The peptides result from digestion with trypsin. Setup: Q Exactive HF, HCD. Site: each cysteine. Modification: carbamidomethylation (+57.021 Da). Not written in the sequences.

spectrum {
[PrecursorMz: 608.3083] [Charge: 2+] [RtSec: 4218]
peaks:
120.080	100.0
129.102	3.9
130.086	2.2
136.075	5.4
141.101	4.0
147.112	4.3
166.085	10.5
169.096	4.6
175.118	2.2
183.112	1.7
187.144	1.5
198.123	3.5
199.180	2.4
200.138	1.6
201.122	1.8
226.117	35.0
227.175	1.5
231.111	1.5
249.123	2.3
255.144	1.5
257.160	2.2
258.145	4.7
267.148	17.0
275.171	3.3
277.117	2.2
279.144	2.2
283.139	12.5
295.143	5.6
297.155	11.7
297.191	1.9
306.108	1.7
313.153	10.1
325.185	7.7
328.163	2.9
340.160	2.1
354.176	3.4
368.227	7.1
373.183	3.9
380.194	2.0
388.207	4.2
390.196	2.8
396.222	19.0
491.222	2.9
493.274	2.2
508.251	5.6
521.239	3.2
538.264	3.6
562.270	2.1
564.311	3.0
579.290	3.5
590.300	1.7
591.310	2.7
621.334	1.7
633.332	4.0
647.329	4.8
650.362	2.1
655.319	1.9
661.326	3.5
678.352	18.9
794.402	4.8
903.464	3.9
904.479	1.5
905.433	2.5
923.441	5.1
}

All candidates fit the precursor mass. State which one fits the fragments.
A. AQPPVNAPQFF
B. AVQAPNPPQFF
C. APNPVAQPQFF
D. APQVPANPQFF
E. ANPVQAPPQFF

D. The matched b and y ions number 7 for A, 5 for B, 8 for C, 10 for D and 6 for E.

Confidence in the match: 99%
Annotated peaks: imm. F 120.080; a2 141.101; y1 166.085; b2 169.096; internal-PQ-28 198.123; internal-PQ 226.117; b3-18 279.144; internal-PAN 283.139; y2-18 295.143; b3 297.155; y2 313.153; internal-PQV 325.185; internal-NPQ 340.160; a4 368.227; internal-PQF 373.183; internal-PANP 380.194; b4 396.222; b5 493.274; internal-PANPQ 508.251; y4-17 521.239; y4 538.264; b6 564.311; a7 650.362; internal-PANPQF 655.319; b7-17 661.326; b7 678.352; b9 903.464